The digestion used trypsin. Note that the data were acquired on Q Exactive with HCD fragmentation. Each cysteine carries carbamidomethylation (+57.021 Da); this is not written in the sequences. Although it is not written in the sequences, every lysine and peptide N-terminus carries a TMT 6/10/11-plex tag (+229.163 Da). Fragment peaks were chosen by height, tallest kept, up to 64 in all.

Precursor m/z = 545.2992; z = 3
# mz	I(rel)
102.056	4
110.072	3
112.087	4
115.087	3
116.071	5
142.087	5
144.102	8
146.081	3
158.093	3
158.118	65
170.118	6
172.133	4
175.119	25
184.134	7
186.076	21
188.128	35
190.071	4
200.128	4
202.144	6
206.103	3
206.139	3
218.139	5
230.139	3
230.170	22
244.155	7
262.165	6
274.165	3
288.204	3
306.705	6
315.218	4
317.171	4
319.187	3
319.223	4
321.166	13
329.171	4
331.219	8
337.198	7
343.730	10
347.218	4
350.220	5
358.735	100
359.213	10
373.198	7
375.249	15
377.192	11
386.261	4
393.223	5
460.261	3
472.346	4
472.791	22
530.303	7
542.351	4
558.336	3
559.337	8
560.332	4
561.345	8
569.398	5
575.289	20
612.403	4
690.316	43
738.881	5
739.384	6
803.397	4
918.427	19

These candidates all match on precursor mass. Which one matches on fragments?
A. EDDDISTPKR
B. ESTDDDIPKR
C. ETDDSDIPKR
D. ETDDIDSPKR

D fits best.

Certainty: 99%
Annotation:
E immonium	102.06
R-17 immonium	112.09
y1-17	158.09
y1	175.12
intact tag	230.17
y3-17(2+)	306.71
y3(2+)	315.22
a1	331.22
y4-17(2+)	350.22
y4(2+)	358.74
b1	359.21
b2	460.26
y6(2+)	472.79
y7(2+)	530.30
internal SPK	542.35
b3	575.29
y3-17	612.40
b4	690.32
b5	803.40
b6	918.43